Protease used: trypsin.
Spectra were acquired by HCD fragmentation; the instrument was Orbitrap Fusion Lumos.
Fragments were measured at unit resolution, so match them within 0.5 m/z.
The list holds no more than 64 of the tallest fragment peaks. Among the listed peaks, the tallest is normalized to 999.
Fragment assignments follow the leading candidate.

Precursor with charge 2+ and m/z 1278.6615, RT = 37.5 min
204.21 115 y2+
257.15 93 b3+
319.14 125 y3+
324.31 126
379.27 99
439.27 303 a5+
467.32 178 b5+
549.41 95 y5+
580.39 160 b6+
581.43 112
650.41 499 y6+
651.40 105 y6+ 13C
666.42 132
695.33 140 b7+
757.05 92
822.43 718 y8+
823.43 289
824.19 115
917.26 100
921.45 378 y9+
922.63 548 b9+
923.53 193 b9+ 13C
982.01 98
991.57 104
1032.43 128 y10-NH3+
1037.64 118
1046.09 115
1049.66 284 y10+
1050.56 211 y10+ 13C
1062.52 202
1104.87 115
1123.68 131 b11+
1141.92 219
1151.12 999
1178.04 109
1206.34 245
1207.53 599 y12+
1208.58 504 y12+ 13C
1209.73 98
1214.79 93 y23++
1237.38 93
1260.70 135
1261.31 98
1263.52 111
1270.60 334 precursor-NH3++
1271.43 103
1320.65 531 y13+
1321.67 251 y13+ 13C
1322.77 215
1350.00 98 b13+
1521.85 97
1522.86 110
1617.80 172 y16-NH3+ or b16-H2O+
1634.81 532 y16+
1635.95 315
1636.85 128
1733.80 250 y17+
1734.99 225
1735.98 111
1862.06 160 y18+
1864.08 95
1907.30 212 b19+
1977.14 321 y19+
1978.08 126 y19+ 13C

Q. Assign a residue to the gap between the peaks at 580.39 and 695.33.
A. Taking the difference yields 114.94, in agreement with aspartate (D), residue mass 115.03.

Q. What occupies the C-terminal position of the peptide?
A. The residue is lysine (K).

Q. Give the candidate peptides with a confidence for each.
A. GAQPIIDKVNSILGTQVGDTTEDGK
Probability: 99%

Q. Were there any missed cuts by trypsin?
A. The peptide has 1, after K8.

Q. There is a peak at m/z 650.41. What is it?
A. What appears at m/z 650.41 is y6+, namely the last 6 residues (TTEDGK), charge 1+.

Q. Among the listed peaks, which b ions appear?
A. b3, b5, b6, b7, b9, b11, b13 and b19.

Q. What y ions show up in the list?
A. y2, y3, y5, y6, y8, y9, y10, y12, y13, y16, y17, y18, y19 and y23.